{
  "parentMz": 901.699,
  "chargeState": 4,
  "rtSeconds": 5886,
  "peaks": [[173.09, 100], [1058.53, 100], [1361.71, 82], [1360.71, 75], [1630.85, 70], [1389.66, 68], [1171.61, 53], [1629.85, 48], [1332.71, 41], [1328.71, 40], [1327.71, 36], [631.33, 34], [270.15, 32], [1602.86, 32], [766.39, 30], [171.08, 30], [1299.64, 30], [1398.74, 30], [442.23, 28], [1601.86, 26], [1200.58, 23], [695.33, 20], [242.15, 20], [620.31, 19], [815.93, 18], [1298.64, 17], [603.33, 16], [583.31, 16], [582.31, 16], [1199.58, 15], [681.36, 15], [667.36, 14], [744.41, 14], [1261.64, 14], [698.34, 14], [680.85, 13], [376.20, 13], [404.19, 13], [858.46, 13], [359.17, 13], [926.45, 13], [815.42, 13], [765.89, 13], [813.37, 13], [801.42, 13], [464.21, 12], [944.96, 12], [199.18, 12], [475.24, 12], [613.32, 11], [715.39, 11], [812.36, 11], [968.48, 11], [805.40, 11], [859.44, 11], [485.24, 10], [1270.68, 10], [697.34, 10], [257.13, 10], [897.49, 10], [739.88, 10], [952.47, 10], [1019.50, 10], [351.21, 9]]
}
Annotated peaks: 199.18 (a2), 351.21 (y3), 620.31 (y6), 695.33 (y13++), 715.39 (b6), 897.49 (b8-H2O), 944.96 (y18++), 1019.50 (y9), 1389.66 (y13)
Proposed peptide: LITQMQLSLAESEASLGNTNIPASDHYVGPN[+0.9840]GFK, possible

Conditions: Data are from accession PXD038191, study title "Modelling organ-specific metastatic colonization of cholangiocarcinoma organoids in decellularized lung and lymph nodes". This one is from Homo sapiens. Decellularized scaffolds homogenized, reduced, alkylated, PNGase F and trypsin digested, C18 stage-tip desalted; nanoLC 90 min gradient, Orbitrap Fusion Lumos, HCD data-dependent acquisition, label-free. Conditions of this sample: material: decellularized lung tissue. The protein sample was treated with trypsin for digestion. Recorded with HCD fragmentation (instrument: Orbitrap Fusion Lumos).